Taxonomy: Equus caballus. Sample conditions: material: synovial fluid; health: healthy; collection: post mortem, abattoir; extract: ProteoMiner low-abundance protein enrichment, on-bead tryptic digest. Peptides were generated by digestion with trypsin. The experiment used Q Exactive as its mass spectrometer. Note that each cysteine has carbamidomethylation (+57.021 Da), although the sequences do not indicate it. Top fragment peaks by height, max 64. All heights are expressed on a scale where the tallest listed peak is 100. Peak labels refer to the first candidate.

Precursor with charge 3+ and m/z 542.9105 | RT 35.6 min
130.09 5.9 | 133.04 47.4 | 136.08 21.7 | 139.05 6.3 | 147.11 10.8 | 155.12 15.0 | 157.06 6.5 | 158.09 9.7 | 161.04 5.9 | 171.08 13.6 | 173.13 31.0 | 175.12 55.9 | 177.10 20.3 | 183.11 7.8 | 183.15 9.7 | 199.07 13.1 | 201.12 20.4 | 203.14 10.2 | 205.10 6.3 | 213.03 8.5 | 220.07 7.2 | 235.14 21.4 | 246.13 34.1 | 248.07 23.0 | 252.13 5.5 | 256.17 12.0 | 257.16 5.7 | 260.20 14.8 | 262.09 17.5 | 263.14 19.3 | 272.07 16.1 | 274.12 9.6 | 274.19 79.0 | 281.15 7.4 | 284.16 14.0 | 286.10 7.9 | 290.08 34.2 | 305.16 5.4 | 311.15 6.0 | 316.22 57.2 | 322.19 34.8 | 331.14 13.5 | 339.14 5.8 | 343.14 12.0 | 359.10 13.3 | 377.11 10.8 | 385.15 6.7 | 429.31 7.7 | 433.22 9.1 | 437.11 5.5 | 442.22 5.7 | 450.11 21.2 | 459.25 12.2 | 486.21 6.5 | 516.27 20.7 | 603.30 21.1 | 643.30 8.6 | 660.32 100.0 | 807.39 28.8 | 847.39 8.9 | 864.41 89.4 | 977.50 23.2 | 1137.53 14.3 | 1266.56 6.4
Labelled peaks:
660.32,y6
864.41,y8
175.12,y1
133.04,Imm-C(cam)
322.19,y2
290.08,CQ(deam) internal
246.13,CL-CO internal
173.13,a2
807.39,y7
977.50,y9
248.07,SC internal
450.11,CQ(deam)C internal
603.30,y5
516.27,y4
201.12,b2
177.10,GF-CO internal
262.09,CQ(deam)-CO internal
1137.53,y10
331.14,CLG internal
359.10,SCQ(deam)-H2O internal
459.25,y3
343.14,b3-H2O
377.11,SCQ(deam) internal
158.09,y1-NH3
274.12,CL internal
847.39,y8-NH3
643.30,y6-NH3
183.11,b2-H2O
220.07,SC-CO internal
1266.56,y11
205.10,GF internal
339.14,GSGH internal
442.22,y3-NH3
305.16,y2-NH3
Candidate: LSCQ(deam)CLGFGSGHFR, almost certain
Elemental formula: C69H103N21O21S2; Calculated monoisotopic mass: 1625.7079 Da; Error: +1.1 ppm; Explained intensity: 65%; Backbone bonds with an ion: 12 of 13; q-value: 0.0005; Source protein: Fibronectin (FN1, Q28377); Order taken from the database: L1-S2